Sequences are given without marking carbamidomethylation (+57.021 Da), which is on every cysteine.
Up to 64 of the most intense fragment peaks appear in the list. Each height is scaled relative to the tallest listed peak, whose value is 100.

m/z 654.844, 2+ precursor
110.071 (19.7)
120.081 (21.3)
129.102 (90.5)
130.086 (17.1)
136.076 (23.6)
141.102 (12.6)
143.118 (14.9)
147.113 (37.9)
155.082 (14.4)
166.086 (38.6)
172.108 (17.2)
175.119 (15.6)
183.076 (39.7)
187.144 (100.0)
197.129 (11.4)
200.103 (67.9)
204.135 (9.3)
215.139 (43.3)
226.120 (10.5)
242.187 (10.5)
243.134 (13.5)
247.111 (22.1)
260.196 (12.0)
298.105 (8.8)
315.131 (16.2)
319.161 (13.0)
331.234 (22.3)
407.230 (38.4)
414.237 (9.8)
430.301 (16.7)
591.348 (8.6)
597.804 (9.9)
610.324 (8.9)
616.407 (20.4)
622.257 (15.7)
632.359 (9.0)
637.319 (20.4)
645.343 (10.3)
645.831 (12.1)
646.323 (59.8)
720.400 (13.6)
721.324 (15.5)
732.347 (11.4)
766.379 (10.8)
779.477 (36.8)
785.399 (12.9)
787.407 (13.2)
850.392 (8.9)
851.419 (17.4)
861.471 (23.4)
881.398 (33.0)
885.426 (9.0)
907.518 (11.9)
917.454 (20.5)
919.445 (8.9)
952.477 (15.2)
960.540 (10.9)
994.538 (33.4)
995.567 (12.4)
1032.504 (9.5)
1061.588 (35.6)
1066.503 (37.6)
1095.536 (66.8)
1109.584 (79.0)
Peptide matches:
1) AQDSQYSVVALK [0.99]
Modifications: none
Theoretical neutral mass: 1307.6721 Da
Explained intensity: 43%
Bonds covered: 9 of 11
Measured neutral mass: 1307.673 Da
Assignments: 129.102 = y1-18, 130.086 = y1-17, 136.076 = immonium Y, 147.113 = y1, 172.108 = a2, 183.076 = b2-17, 200.103 = b2, 242.187 = y2-18, 260.196 = y2, 298.105 = b3-17, 315.131 = b3, 331.234 = y3, 430.301 = y4, 610.324 = y11-18(2+), 616.407 = y6, 645.831 = precursor-18(2+), 646.323 = precursor-17(2+), 779.477 = y7, 907.518 = y8, 994.538 = y9, 1109.584 = y10

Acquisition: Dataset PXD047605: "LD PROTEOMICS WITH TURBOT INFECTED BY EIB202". Sample species: Scophthalmus maximus. Proteins were cut into peptides with trypsin. Peptides were fragmented with HCD and the spectra were recorded on Q Exactive HF.